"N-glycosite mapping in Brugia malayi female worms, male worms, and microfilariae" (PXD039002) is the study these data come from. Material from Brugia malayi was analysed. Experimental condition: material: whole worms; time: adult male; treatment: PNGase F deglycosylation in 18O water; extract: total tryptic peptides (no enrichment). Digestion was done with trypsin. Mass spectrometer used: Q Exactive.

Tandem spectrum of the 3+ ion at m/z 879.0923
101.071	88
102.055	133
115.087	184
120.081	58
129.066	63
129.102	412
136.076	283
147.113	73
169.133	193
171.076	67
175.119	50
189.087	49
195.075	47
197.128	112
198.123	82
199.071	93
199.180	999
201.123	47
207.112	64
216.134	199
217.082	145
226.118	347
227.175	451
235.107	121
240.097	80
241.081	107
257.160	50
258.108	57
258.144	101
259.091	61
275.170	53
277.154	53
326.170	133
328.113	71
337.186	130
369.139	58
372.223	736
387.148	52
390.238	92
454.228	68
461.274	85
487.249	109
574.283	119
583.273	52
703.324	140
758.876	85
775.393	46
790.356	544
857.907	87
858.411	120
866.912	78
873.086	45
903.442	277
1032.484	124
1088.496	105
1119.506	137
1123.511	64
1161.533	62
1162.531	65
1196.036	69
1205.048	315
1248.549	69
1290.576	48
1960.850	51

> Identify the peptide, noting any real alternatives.
IIYASKPVEQEEESEISESDPQK, 99%

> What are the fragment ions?
immonium Q 101.071
immonium E 102.055
y1-H2O 129.102
immonium Y 136.076
y1 147.113
internal PV-CO 169.133
internal ES-CO 189.087
internal PV 197.128
internal PQ-CO 198.123
internal ES-H2O 199.071
a2 199.180
internal IS 201.123
internal YA-CO 207.112
internal SK 216.134
internal ES 217.082
internal PQ 226.118
b2 227.175
internal YA 235.107
internal EQ-H2O 240.097
internal EE-H2O 241.081
y2-H2O 257.160
internal EQ 258.108
y2-NH3 258.144
internal EE 259.091
y2 275.170
internal IY 277.154
internal PVE 326.170
internal EQE-H2O 369.139
y3 372.223
internal EQE 387.148
b3 390.238
internal PVEQ 454.228
b4 461.274
y4 487.249
y5 574.283
internal PVEQE 583.273
y6 703.324
b13^2+ 758.876
y7 790.356
b15-H2O^2+ 857.907
b15-NH3^2+ 858.411
b15^2+ 866.912
parent-H2O^3+ 873.086
y8 903.442
y9 1032.484
y10 1119.506
y20^2+ 1123.511
y21-H2O^2+ 1196.036
y21^2+ 1205.048
y11 1248.549

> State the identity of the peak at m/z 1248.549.
The ion y11 accounts for m/z 1248.549: the last 11 residues (ESEISESDPQK), charge 1+.

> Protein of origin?
Bm12983 (Bm12983, A0A0J9Y6B5), residues 449 to 471.